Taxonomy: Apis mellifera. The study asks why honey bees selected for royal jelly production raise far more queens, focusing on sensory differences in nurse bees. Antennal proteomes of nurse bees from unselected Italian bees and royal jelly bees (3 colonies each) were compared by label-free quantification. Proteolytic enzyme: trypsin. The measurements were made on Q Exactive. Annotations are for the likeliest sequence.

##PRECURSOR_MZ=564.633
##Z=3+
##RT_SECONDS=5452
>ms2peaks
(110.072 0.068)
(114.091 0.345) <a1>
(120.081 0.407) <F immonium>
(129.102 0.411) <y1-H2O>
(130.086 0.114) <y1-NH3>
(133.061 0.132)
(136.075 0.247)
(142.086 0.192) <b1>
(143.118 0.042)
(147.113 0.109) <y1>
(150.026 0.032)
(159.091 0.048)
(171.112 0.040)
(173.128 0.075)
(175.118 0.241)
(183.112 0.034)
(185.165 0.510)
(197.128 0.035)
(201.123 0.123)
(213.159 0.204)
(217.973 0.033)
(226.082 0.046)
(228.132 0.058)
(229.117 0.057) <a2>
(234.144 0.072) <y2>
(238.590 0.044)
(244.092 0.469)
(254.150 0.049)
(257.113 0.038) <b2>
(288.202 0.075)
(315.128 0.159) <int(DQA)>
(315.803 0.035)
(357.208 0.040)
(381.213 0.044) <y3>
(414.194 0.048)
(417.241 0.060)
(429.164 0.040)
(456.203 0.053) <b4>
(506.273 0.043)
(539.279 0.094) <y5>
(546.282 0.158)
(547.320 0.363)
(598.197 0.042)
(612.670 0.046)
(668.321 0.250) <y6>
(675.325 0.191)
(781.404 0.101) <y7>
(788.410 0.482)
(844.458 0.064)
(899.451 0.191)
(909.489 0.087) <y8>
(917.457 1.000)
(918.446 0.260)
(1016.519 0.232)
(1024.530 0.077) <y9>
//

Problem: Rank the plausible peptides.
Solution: [Acetyl]-VDQAVLDKLETGFSK (prob. 0.99)